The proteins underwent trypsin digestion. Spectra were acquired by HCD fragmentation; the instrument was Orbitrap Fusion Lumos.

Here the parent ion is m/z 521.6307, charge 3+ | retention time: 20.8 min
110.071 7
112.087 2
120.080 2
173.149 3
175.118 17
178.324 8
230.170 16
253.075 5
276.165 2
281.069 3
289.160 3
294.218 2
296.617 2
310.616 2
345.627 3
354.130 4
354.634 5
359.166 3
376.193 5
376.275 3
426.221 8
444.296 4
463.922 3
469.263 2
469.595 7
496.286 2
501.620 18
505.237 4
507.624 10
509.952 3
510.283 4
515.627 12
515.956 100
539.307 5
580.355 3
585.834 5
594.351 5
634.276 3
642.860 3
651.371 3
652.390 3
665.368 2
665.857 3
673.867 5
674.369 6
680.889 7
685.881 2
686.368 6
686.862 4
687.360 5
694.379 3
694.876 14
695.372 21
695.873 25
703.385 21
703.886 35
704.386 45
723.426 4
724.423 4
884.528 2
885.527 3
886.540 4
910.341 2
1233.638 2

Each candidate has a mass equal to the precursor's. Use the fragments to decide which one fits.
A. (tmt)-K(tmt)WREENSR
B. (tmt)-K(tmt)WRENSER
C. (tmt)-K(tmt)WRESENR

(tmt)-K(tmt)WREENSR, labeled A. For the b and y ions, the match counts are 8 for A, 5 for B and 6 for C.

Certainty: 99%
Ions assigned: 515.956 p-NH3+++, 695.873 b7++ iso2, 695.372 b7++ iso1, 175.118 y1, 230.170 intact tag, 694.876 b7++, 515.627 p-H2O+++, 686.368 b7-NH3++, 376.193 y3, 594.351 b5++, 585.834 b5-NH3++, 505.237 y4, 651.371 b6++, 642.860 b6-NH3++, 634.276 y5, 359.166 y3-NH3, 685.881 b7-H2O++, 294.218 b1++, 112.087 immonium R-NH3